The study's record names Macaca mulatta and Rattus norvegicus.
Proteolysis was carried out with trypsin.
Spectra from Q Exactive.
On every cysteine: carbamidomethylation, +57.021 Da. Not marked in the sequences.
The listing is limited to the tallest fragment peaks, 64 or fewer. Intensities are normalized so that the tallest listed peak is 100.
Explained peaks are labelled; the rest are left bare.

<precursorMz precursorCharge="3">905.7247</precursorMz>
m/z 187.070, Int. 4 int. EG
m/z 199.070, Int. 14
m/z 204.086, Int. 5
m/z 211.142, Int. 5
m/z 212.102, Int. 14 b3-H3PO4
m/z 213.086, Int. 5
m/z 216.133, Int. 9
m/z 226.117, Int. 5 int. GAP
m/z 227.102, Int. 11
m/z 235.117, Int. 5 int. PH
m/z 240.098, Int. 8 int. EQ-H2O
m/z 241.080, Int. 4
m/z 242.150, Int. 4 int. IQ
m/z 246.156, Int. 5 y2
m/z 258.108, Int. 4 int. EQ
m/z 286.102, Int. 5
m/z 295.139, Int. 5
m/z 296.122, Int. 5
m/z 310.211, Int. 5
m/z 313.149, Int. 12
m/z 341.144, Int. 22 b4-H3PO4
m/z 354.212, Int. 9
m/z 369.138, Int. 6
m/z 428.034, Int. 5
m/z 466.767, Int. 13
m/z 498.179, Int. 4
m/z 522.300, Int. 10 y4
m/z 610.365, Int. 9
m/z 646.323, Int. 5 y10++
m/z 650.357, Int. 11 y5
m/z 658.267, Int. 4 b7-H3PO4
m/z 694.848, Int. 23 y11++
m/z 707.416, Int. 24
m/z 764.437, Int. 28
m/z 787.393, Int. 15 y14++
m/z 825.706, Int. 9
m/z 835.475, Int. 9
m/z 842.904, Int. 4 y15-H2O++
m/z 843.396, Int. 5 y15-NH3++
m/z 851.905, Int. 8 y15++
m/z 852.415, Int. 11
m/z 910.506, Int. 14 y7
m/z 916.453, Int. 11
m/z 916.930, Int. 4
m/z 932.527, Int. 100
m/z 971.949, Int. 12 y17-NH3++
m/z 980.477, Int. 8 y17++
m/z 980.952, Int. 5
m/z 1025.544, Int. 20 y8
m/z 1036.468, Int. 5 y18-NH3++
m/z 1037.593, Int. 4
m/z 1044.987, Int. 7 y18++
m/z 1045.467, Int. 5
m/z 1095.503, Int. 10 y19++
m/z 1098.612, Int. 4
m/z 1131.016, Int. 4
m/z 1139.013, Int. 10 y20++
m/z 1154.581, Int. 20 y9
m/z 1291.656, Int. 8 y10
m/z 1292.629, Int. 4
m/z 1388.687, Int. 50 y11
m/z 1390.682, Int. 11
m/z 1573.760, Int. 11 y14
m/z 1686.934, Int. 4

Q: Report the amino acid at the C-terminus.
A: Arginine, written R.

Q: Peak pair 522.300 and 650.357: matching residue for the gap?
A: Between the peaks lies a gap of 128.057, matching glutamine (Q), for which the residue mass is 128.059.

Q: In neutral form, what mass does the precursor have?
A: From (m/z − 1.00728) × 3 we get 2714.152 Da.

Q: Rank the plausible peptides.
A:
- AAS[+79.9663]ESTEQEEGGAPHEDFIQYIAR (0.95)
- AASES[+79.9663]TEQEEGGAPHEDFIQYIAR (0.05)

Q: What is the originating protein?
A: CACN subunit beta associated regulatory protein (CBARP, A0A1D5QX20, Macaca mulatta), residues 389 to 412 (not unique: other genes encoding it, 2).

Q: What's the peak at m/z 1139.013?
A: The ion observed at m/z 1139.013 is y20++. It represents the last 20 residues (STEQEEGGAPHEDFIQYIAR), charge 2+.

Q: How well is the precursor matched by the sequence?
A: Against the calculated m/z of 905.7239, the error is +0.9 ppm.